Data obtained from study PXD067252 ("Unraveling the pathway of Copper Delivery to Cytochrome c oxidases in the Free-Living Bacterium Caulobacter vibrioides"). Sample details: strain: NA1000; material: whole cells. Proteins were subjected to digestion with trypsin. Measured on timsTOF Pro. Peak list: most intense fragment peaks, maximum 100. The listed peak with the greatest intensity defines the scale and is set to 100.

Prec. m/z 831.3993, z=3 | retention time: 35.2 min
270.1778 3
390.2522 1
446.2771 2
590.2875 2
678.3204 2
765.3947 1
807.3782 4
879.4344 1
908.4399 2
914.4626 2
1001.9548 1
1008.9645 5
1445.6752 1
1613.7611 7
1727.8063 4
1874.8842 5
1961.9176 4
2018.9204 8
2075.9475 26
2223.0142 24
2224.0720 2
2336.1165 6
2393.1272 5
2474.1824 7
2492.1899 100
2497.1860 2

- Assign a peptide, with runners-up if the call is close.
  VGLFGGSFNPAHEGHAHVAETAMR [99%]

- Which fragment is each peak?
  270.1778 b3, 590.2875 y11++, 678.3204 y6, 765.3947 b8, 807.3782 y15++, 879.4344 b9, 914.4626 y8, 1445.6752 y13, 1613.7611 y15, 1727.8063 y16, 1874.8842 y17, 1961.9176 y18, 2018.9204 y19, 2075.9475 y20, 2223.0142 y21, 2336.1165 y22, 2393.1272 y23, 2492.1899 prec

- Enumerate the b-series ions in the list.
  b3, b8 and b9.

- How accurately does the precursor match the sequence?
  The m/z should be 831.4011 in theory, so the error is -2.2 ppm.